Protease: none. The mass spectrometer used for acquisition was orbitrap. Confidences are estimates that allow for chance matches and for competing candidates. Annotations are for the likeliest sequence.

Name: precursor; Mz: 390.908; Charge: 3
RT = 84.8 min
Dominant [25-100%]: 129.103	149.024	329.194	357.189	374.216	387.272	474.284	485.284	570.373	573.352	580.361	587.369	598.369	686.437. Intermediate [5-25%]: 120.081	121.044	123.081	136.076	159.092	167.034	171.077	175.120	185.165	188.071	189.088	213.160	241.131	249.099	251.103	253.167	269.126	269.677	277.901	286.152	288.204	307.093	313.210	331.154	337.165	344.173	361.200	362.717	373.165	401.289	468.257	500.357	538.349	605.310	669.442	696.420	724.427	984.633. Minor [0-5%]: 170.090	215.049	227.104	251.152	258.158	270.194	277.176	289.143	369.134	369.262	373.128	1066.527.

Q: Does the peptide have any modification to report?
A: No, nothing to report.

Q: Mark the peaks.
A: y4+ (573.352), y3+ (474.284), b4+ (485.284), y5+ (686.437), a5+ (570.373), b5+ (598.369), a3+ (329.194), b5-H2O+ (580.361), b3+ (357.189), y2-NH3+ (344.173), y2+ (361.200), b2+ (286.152), int LV-CO (185.165), immonium W (159.092), b4-NH3+ (468.257), int LV (213.160), b2-NH3+ (269.126), int VIR (369.262), int IR (270.194), a2+ (258.158)

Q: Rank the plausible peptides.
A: REAKLVIRW
Posterior probability: 99%